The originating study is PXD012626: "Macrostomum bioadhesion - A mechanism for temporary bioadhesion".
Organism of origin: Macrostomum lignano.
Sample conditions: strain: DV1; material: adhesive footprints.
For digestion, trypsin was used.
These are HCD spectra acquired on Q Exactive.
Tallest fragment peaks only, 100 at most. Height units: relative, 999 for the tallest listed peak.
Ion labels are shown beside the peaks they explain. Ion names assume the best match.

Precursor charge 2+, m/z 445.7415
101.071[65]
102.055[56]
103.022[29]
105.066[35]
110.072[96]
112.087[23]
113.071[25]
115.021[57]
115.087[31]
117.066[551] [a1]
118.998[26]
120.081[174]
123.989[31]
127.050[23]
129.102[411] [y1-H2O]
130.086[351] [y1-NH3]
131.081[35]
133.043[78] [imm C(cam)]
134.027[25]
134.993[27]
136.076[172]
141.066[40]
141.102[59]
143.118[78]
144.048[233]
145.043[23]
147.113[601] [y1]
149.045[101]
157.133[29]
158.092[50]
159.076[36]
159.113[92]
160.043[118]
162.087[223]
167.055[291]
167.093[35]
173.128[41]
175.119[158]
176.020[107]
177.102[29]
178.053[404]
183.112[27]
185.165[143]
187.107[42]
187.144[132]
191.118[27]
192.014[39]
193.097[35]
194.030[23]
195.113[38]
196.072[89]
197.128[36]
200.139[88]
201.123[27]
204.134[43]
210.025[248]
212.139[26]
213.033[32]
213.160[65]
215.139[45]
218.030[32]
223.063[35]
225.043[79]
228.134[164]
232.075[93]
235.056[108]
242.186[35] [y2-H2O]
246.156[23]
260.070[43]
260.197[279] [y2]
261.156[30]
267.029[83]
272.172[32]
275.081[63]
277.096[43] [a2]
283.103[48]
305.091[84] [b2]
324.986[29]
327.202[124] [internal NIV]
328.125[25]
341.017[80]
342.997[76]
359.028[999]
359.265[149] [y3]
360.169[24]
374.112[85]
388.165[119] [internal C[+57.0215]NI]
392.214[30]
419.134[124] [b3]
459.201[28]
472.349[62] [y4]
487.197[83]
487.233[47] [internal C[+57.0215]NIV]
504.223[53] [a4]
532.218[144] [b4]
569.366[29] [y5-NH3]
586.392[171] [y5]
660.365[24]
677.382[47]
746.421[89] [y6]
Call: [+57.0215]-SC[+57.0215]NIVIK, 90%
Elemental formula: C37H67N11O12S | Calculated mass: 889.4691 Da | Precursor mass error: -0.8 ppm | Matched intensity: 35% | Bonds covered: 6 of 6 | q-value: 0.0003 | Observed mass: 889.468 Da